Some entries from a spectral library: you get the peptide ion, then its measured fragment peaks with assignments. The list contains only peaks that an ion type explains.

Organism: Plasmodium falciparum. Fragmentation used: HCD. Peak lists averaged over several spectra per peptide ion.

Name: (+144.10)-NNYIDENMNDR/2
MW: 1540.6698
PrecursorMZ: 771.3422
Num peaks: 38
136.0725 33 immonium Y
145.1045 46 whole tag
158.0887 14 y(1)-NH3
175.1148 100 y(1)
202.0776 8 int. ND-CO
226.0770 9 int. EN-H2O
230.0720 10 int. ND
231.1515 11 a(1)
244.0873 12 int. EN
245.0713 9 int. DE
246.0853 7 int. NM
250.1128 7 int. NY-CO
259.1462 43 b(1)
273.1134 8 y(2)-NH3
278.1071 6 int. NY
290.1395 8 y(2)
341.1015 6 int. DEN-H2O
345.1930 9 a(2)
359.1125 11 int. DEN
373.1876 36 b(2)
375.1236 6 int. ENM
387.1543 16 y(3)-NH3
404.1806 8 y(3)
508.2545 40 a(3)
535.2166 9 y(4)
536.2495 38 b(3)
632.2348 10 y(5)-NH3
649.2612 25 y(5)
649.3302 10 b(4)
760.2906 11 y(6)-H2O
761.2825 6 y(6)-NH3
764.3578 14 b(5)
778.3030 54 y(6)
893.3253 22 y(7)
1006.4115 18 y(8)
1169.4729 8 y(9)
1266.4915 5 y(10)-NH3
1283.5156 9 y(10)
Estimated confidence: firm, 99%

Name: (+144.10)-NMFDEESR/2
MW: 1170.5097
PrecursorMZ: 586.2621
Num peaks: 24
145.1082 42 whole tag
157.1084 7 y(1)-H2O
158.0924 22 y(1)-NH3
175.1190 49 y(1)
231.1573 8 a(1)
245.0770 7 int. DE
245.1245 17 y(2)-NH3
259.1521 45 b(1)
262.1511 99 y(2)
362.1999 12 a(2)
390.1932 19 b(2)
391.1937 21 y(3)
502.2267 8 y(4)-H2O
509.2662 8 a(3)
520.2364 100 y(4)
537.2619 15 b(3)
577.2551 9 parent-H2O++
577.7527 15 parent-NH3++
635.2634 36 y(5)
652.2879 65 b(4)
781.3311 23 b(5)
782.3329 56 y(6)
910.3737 24 b(6)
913.3728 54 y(7)
Estimated confidence: firm, 99%

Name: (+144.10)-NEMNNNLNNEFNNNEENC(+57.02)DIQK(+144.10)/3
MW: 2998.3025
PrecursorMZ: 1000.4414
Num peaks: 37
101.0712 7 immonium Q
102.0553 13 immonium E
145.1084 27 whole tag
200.1403 9 int. NL-CO
216.0982 11 int. NE-CO
226.0826 15 int. NE-H2O
228.1347 11 int. NL
229.0935 38 int. NN
244.0932 23 int. NE
259.1523 20 b(1)
276.0650 8 int. C(+57.02)D
291.2151 100 y(1)
342.1786 6 int. NNL
343.1371 7 int. NNN
358.1361 13 int. NNE
388.1957 29 b(2)
390.1084 6 int. NC(+57.02)D
401.2639 18 y(2)-H2O
402.2471 37 y(2)-NH3
419.2745 38 y(2)
519.2366 26 b(3)
532.3593 36 y(3)
633.2806 29 b(4)
647.3869 19 y(4)
747.3230 28 b(5)
807.4182 19 y(5)
833.3707 7 a(6)
844.3392 14 b(6)-NH3
861.3658 44 b(6)
921.4617 22 y(6)
957.4244 7 b(7)-NH3
974.4499 24 b(7)
1032.4904 7 y(7)-H2O
1050.5009 16 y(7)
1071.4717 8 b(8)-NH3
1161.5292 7 y(8)-H2O
1179.5428 8 y(8)
Estimated confidence: firm, 99%